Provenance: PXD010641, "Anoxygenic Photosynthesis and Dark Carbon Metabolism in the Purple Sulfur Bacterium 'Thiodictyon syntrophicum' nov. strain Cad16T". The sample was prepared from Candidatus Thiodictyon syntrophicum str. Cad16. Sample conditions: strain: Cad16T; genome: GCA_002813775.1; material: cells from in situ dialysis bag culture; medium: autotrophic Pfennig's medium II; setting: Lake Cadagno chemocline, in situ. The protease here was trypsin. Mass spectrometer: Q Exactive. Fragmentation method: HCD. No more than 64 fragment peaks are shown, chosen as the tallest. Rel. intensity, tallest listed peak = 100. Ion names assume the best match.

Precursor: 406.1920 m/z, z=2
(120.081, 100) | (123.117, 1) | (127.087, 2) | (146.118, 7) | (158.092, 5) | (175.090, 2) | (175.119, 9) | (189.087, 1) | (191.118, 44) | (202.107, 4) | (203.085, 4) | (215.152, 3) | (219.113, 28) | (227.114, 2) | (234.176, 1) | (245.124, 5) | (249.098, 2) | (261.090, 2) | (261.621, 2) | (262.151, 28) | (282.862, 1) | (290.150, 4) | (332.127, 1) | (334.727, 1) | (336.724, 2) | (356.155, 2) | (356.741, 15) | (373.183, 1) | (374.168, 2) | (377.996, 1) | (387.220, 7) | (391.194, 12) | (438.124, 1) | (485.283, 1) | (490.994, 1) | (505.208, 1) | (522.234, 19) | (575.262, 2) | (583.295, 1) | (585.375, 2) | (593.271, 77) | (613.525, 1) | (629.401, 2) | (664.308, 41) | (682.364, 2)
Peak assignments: y1 = 175.119, y2 = 262.151, y3 = 391.194, y4 = 522.234, y4++ = 261.621, y5 = 593.271, y6 = 664.308, b2 = 219.113, b3 = 290.150, y1-NH3 = 158.092, y2-NH3 = 245.124, y3-H2O = 373.183, y3-NH3 = 374.168, y4-NH3 = 505.208, y5-H2O = 575.262, a2 = 191.118, internal AM-CO = 175.090, internal AM = 203.085, internal ME = 261.090, internal AME = 332.127, imm. F = 120.081
Best candidate: FAAMESR
Confidence: firm
Mods: none
Matched intensity: 86%
Bond coverage: 6 of 6
Species: Candidatus Thiodictyon
Order not fixed by the main ion series: none